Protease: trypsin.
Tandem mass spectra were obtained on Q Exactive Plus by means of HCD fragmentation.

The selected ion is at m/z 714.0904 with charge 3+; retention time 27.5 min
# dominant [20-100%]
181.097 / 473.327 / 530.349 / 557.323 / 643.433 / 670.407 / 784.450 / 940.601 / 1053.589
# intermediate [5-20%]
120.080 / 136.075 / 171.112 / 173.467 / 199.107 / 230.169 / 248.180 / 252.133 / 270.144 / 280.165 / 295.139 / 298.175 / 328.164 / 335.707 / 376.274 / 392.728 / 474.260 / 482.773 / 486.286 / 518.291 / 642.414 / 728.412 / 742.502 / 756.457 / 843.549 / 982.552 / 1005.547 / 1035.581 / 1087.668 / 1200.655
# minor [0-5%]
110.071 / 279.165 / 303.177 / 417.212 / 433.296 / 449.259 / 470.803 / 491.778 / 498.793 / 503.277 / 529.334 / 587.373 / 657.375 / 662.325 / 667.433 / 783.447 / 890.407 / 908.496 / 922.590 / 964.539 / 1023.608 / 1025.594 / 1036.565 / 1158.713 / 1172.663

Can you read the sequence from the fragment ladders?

Neutral precursor mass: 2139.249 Da, from m/z 714.0904 at charge 3+.

y ions: C-terminus first, starting mass water plus a proton (19.018):
y1 376.274: +357.256 = K(+229.16)
y2 473.327: +97.053 = P
y3 530.349: +57.022 = G
y4 643.433: +113.084 = L/I
y5 742.502: +99.069 = V
y6 843.549: +101.047 = T
y7 940.601: +97.052 = P
y8 1087.668: +147.067 = F
y9 1158.713: +71.045 = A
Last y ion to MH+: 981.54 = a gap, not read here

b fragments, read from the N-terminus, starting with one proton (1.007):
b 486.286: +485.279 = possibly Q + Q, after taking off the terminal +229.16
b 557.323: +71.037 = A
b 670.407: +113.084 = L/I
b 784.450: +114.043 = N
b 982.552: +198.102 = a gap that could be P + T
b 1053.589: +71.037 = A
b 1200.655: +147.066 = F

Putting the steps together: [gap 485.279]ALN[gap 198.102]AFPTVLGPK(tmt). This is not a full sequence. Leu and Ile weigh the same, so both are written L.

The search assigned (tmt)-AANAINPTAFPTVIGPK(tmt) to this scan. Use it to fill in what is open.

485.279 = (tmt)-AAN (calculated 485.280)
198.102 = PT (calculated 198.100)
The whole peptide comes to 2139.246 Da, against 2139.249 measured.

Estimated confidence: 99%
Assignments: {"120.080": "Imm-F", "171.112": "internal IG", "181.097": "internal PT-H2O", "199.107": "internal PT", "230.169": "tag ion", "252.133": "internal PTA-H2O", "270.144": "internal PTA", "280.165": "internal PTV-H2O", "298.175": "internal PTV", "376.274": "y1", "417.212": "internal PTAF", "470.803": "y7²⁺", "473.327": "y2", "486.286": "b3", "530.349": "y3", "557.323": "b4", "642.414": "a5", "643.433": "y4", "670.407": "b5", "742.502": "y5", "756.457": "a6", "784.450": "b6", "843.549": "y6", "922.590": "y7-H2O", "940.601": "y7", "964.539": "b8-H2O", "982.552": "b8", "1025.594": "a9", "1035.581": "b9-H2O", "1036.565": "b9-NH3", "1053.589": "b9", "1087.668": "y8", "1158.713": "y9", "1172.663": "a10", "1200.655": "b10"}